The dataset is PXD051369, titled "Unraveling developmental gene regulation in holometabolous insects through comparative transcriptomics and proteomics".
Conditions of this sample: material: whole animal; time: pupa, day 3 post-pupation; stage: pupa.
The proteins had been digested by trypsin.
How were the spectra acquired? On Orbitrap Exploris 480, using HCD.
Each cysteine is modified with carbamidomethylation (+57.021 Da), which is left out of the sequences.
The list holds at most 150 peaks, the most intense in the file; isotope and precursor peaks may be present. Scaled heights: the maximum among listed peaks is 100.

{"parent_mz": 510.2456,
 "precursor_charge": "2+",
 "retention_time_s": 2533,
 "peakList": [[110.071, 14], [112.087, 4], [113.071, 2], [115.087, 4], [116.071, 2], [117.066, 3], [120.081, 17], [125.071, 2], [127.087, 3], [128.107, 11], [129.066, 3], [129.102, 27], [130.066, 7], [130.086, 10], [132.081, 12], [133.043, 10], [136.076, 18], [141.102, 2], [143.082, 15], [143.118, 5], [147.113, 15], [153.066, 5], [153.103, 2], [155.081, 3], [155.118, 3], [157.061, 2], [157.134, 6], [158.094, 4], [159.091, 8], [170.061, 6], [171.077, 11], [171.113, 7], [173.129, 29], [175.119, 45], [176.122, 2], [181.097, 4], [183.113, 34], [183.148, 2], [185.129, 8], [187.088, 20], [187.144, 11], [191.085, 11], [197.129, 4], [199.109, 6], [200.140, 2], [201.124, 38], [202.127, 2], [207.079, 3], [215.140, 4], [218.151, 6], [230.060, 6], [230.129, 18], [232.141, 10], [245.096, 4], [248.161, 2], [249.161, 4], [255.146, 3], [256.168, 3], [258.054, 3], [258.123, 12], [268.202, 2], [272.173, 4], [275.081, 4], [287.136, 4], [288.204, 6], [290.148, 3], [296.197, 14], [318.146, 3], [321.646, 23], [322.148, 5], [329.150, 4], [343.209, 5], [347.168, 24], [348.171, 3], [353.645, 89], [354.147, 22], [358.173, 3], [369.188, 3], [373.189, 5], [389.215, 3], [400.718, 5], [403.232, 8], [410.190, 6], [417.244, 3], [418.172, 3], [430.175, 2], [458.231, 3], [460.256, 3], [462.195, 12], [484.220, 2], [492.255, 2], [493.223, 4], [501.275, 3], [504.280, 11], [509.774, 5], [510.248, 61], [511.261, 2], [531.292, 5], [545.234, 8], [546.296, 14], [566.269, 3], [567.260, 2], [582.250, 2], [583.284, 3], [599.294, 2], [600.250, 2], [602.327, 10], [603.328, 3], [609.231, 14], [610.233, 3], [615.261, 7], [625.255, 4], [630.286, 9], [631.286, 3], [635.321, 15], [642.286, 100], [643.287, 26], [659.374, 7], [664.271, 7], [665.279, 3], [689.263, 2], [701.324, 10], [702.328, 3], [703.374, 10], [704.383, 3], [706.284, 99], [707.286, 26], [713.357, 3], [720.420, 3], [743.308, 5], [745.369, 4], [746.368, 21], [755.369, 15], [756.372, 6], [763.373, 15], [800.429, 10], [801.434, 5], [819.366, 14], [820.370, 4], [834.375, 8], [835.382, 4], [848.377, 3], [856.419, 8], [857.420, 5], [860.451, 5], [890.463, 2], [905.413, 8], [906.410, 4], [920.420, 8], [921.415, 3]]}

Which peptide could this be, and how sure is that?
VTIPM(+15.99)DGDR
Confidence: 99%

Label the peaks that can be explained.
175.119 y1+, 290.148 y2+, 347.168 y3+, 462.195 y4+, 609.231 y5+, 706.284 y6+, 353.645 y6++, 819.366 y7+, 410.190 y7++, 920.420 y8+, 201.124 b2+, 158.094 y1-NH3+, 545.234 y5-CH4SO+, 642.286 y6-CH4SO+, 689.263 y6-NH3+, 321.646 y6-CH4SO++, 755.369 y7-CH4SO+, 856.419 y8-CH4SO+, 183.113 b2-H2O+, 296.197 b3-H2O+, 173.129 a2+, 510.248 parent++, 112.087 imm(R-NH3), 176.122 y1+ M+1, 202.127 b2+ M+1, 322.148 y6-CH4SO++ M+1, 348.171 y3+ M+1, 354.147 y6++ M+1, 610.233 y5+ M+1, 643.287 y6-CH4SO+ M+1, 707.286 y6+ M+1, 756.372 y7-CH4SO+ M+1, 820.370 y7+ M+1, 857.420 y8-CH4SO+ M+1, 921.415 y8+ M+1

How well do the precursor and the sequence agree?
m/z calculated: 510.2449. Resulting error: +1.3 ppm.

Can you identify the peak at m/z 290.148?
m/z 290.148 is labelled y2+, which refers to the last 2 residues (DR), charge 1+.

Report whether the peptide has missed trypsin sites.
None were missed.

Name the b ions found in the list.
b2.